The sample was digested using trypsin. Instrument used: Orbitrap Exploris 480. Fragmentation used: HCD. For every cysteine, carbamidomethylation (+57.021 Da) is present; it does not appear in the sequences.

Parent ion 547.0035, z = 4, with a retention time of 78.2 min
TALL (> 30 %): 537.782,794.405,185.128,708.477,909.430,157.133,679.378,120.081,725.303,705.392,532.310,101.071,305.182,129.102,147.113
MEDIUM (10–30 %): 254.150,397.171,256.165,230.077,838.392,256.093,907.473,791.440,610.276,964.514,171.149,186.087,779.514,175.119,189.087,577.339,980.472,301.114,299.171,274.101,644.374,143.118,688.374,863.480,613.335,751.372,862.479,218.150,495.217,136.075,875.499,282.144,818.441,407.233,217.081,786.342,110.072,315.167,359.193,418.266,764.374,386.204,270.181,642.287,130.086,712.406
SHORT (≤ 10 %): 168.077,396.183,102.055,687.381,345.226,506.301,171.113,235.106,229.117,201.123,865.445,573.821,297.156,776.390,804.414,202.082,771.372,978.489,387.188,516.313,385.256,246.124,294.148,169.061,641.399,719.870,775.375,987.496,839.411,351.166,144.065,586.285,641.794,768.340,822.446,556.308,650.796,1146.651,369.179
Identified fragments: 175.119: y1; 345.226: y3; 775.375: y6; 586.285: y10^2; 650.796: y11^2; 495.217: b4; 642.287: b5; 786.342: b7; 641.794: y11-H2O^2; 768.340: b7-H2O; 102.055: E immonium; 110.072: H immonium; 120.081: F immonium
Rank 1: HIDEFSGVETTGHEWDGIR (0.90)
Calculated monoisotopic mass: 2183.9872 Da
Mass error: -1.1 ppm
Share of listed intensity explained: 9%
Cleavages seen: 8 of 18
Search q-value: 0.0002
Apparently also in the isolation window: DTGIQAVLM(+15.99)K [z=2] - 147.113: y1; 217.081: b2; 274.101: b3; 294.148: y2; 387.188: b4; 407.233: y3; 506.301: y4; 577.339: y5; 705.392: y6; 875.499: y8